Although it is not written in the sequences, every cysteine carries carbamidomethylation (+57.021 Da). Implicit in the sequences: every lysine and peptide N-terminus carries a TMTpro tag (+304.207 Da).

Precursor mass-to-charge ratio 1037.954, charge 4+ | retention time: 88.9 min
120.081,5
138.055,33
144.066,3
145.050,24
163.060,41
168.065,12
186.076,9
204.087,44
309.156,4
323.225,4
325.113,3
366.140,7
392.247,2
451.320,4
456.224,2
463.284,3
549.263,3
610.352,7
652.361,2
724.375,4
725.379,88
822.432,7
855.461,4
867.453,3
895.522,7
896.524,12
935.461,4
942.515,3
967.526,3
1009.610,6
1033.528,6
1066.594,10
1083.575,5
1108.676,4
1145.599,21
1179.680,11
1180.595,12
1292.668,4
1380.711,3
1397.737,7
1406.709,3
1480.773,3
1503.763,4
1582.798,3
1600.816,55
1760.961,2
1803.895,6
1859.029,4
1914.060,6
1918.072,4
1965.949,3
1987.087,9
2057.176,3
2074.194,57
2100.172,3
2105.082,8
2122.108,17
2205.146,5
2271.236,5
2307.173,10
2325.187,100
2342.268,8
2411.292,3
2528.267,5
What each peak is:
- y8, 942.515
- y12, 1397.737
- b1, 392.247
- b2, 463.284
- b3, 610.352
- b4, 725.379
- b5, 822.432
- b7, 1033.528
- b8, 1180.595
- y12-NH3, 1380.711
- HexNAc fragment oxonium, 138.055
- HexNAc fragment oxonium, 144.066
- HexNAc-2H2O oxonium, 168.065
- HexNAc-H2O oxonium, 186.076
- HexNAc oxonium, 204.087
- HexHexNAc oxonium, 366.140
- Y0, 2122.108
- Y1, 2325.187
- Y2, 2528.267
- int. PPN, 309.156
- int. PPNF, 456.224
- imm(F), 120.081
Best hit: SAFDPPNFPICLLGN[Glycan:HexNAc2Hex10]R (good, 90%)
Modifications: an N-glycan of composition HexNAc2Hex10 on N15
Formula: C166[13C]7H275N25[15N]2O86S
Share of listed intensity explained: 50%
Organism: Rattus norvegicus
Measured neutral mass: 4147.787 Da

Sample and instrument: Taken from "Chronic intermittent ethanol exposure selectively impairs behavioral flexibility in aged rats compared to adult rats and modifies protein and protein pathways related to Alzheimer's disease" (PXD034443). Origin (species): Rattus norvegicus. Sample conditions: material: hippocampus; time: aged (70 weeks old at start); tmt mix: ethanol gavage and water gavage rats; fraction: 10. The proteins underwent trypsin digestion. Instrument | Q Exactive HF.